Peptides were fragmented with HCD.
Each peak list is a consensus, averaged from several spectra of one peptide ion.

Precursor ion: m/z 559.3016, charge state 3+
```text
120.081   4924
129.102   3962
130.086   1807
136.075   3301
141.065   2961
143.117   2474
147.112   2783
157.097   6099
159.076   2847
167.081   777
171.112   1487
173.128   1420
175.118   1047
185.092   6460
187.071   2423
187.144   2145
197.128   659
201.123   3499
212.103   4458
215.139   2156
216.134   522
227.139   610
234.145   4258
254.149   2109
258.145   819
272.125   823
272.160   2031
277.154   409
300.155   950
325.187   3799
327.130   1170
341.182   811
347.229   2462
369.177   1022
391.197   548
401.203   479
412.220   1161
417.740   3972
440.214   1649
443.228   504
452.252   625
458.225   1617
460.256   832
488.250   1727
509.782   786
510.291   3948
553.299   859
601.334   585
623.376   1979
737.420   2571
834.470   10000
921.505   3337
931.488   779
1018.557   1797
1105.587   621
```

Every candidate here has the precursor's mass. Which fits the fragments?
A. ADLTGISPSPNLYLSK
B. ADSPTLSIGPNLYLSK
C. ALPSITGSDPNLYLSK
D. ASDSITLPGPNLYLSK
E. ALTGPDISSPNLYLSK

Option A. How many b and y ions match? 17 for A, 9 for B, 8 for C, 9 for D and 9 for E.

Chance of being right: 99%
Marked peaks: 129.102 (y1-H2O+), 130.086 (y1-NH3+), 136.075 (Imm-Y), 143.117 (int(GI-CO)), 147.112 (y1+), 157.097 (int(SP-CO)), 159.076 (a2+), 167.081 (int(SP-H2O)), 171.112 (int(GI)), 173.128 (int(IS-CO)), 185.092 (int(SP)), 187.071 (b2+), 187.144 (int(LT-CO)), 197.128 (int(LT-H2O)), 201.123 (int(IS)), 212.103 (int(PN)), 215.139 (int(LT)), 216.134 (y2-H2O+), 234.145 (y2+), 258.145 (int(GIS)), 272.125 (int(SPS)), 272.160 (a3+), 277.154 (int(LY)), 300.155 (b3+), 325.187 (int(PNL)), 347.229 (y3+), 369.177 (int(SPSP)), 391.197 (int(NLY)), 401.203 (b4+), 412.220 (int(SPNL)), 417.740 (y7++), 440.214 (b5-H2O+), 452.252 (y8-H2O++), 458.225 (b5+), 488.250 (int(PNLY)), 509.782 (y9++), 510.291 (y4+), 553.299 (y10++), 601.334 (int(PNLYL)), 623.376 (y5+), 737.420 (y6+), 834.470 (y7+), 921.505 (y8+), 1018.557 (y9+), 1105.587 (y10+)